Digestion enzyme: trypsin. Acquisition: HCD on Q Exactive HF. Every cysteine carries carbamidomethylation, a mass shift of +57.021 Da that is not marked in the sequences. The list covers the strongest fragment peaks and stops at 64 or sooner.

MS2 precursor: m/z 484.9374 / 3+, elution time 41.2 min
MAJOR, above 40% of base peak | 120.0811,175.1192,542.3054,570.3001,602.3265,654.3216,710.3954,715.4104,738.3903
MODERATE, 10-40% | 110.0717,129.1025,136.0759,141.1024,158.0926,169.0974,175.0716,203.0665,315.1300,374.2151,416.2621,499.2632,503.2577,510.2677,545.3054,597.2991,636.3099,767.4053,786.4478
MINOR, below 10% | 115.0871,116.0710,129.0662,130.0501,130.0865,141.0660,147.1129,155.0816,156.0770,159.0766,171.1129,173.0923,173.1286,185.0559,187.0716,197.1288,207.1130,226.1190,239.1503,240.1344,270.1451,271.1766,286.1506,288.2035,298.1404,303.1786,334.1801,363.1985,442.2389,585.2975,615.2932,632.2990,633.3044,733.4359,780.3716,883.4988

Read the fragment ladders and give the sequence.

The 3+ precursor at m/z 484.9374 corresponds to a neutral mass of 1451.790 Da.

y series, C-terminal end first, starting from the mass of water plus a proton (19.018):
y1 175.1192: +156.1014 = R
y2 288.2035: +113.0843 = L/I
y3 416.2621: +128.0586 = Q
y4 545.3054: +129.0433 = E
y5 602.3265: +57.0211 = G
y6 715.4104: +113.0839 = L/I
y7 786.4478: +71.0374 = A
y8 883.4988: +97.0510 = P
Taking the last y ion from MH+ leaves 569.30 = a gap of unknown composition

b series from the N-terminal end, starting value H+ (1.007):
b? 442.2389: +441.2316 = a gap of unknown composition
b? 499.2632: +57.0243 = G
b? 570.3001: +71.0369 = A
b? 738.3903: +168.0902 = maybe A + P; order not shown

Sequence with mass gaps: {441.2316}GAPALGEQLR. L = Leu or Ile.

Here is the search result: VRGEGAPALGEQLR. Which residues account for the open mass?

VRGE weighs 441.234, for the gap of 441.2316.
Peptide mass: 1451.784 Da (calculated).

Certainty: 0.99
Ions assigned: 120.08 (b2-NH3++); 129.07 (int(GA)); 141.10 (int(AP-CO)); 158.09 (y1-NH3); 159.08 (int(GE-CO)); 169.10 (int(AP)); 171.11 (int(LG)); 175.12 (y1); 187.07 (int(GE)); 226.12 (int(GAP)); 239.15 (b2-NH3); 240.13 (int(APA)); 271.18 (y2-NH3); 288.20 (y2); 315.13 (int(GEQ)); 334.18 (b7++); 416.26 (y3); 442.24 (b4); 499.26 (b5); 510.27 (b11-H2O++); 542.31 (a6); 545.31 (y4); 570.30 (b6); 585.30 (y5-NH3); 602.33 (y5); 710.40 (a8); 715.41 (y6); 738.39 (b8); 786.45 (y7); 883.50 (y8)
Likely also present: DSLGSFSTR, charge 2, m/z 485.24; its peaks: 203.07 (b2); 363.20 (y3); 597.30 (y5); 654.32 (y6); 767.41 (y7)